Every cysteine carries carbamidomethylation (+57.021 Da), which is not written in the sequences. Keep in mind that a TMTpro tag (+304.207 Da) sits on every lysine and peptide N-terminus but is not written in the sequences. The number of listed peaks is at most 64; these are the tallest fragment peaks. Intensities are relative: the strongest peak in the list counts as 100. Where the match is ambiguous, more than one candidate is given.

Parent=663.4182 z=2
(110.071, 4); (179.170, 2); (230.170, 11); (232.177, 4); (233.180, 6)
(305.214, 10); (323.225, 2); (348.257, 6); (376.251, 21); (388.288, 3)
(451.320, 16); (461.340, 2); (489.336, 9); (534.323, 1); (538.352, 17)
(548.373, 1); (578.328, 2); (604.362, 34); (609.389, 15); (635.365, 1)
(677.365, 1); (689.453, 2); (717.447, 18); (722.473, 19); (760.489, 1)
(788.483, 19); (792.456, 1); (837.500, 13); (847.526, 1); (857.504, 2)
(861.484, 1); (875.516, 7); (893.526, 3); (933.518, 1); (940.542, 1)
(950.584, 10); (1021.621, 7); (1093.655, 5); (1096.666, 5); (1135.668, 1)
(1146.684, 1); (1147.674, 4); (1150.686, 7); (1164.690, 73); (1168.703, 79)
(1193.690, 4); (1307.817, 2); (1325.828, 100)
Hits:
* AIDLASK	99%
PTMs: only the fixed ones | Theoretical neutral mass: 1324.8211 Da | Explained intensity: 58% | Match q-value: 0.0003
Labelled peaks: y1 (451.32); y2 (538.35); y3 (609.39); y4 (722.47); y5 (837.50); y6 (950.58); b1 (376.25); b2 (489.34); b3 (604.36); b4 (717.45); b5 (788.48); b6 (875.52); b6-H2O (857.50); a1 (348.26); a2 (461.34); a4 (689.45); a5 (760.49); a6 (847.53); parent (1325.83); whole tag (305.21)

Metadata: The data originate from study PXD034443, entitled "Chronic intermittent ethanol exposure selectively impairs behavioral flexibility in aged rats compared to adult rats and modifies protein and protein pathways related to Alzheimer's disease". The sample analysed here came from Rattus norvegicus. Proteolytic enzyme: trypsin. Acquisition was done on Q Exactive HF.